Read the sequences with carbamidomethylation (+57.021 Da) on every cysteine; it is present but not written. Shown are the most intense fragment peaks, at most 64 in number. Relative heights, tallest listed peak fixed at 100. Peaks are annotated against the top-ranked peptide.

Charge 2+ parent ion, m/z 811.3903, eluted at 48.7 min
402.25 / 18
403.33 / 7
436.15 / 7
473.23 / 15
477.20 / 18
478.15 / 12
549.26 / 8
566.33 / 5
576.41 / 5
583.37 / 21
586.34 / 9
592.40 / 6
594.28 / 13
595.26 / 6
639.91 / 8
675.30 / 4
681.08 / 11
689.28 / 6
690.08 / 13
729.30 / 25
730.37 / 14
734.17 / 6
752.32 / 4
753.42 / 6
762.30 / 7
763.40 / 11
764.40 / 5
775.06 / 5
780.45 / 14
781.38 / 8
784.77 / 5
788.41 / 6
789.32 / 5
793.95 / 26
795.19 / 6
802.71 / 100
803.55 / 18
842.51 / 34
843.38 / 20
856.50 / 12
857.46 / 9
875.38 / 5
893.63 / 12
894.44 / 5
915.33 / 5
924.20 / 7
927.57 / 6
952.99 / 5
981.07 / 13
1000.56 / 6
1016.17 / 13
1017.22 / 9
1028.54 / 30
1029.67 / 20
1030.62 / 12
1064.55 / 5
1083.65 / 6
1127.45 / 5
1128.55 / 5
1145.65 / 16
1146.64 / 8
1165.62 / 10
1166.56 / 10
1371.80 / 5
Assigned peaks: y4 = 477.20, a5 = 566.33, b5-H2O = 576.41, y9 2+ = 583.37, y5 = 592.40, b5 = 594.28, b5 isotope = 595.26, y10 2+ = 639.91, y6 = 729.30, y6 isotope = 730.37, b6 = 780.45, b6 isotope = 781.38, p-H2O 2+ = 802.71, y7 = 842.51, y7 isotope = 843.38, b7 = 893.63, b7 isotope = 894.44, y8 = 1028.54, y8 isotope = 1029.67, b8 = 1030.62, b9 = 1145.65, b9 isotope = 1146.64, y9 = 1165.62
Rank 1: EDVLHWLHDNSTR (confident, 99%)
Formula: C70H104N22O23
Theoretical neutral mass: 1620.7645 Da
Precursor error: +1.0 ppm
Bonds covered: 7 of 12
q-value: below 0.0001
Neutral mass: 1620.766 Da

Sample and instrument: This sample is of Cutibacterium granulosum DSM 20700 origin. Peptides were produced with trypsin as the protease. Acquired on Orbitrap Fusion Lumos with CID. Fragment masses are of low resolution, good to about 0.5 m/z.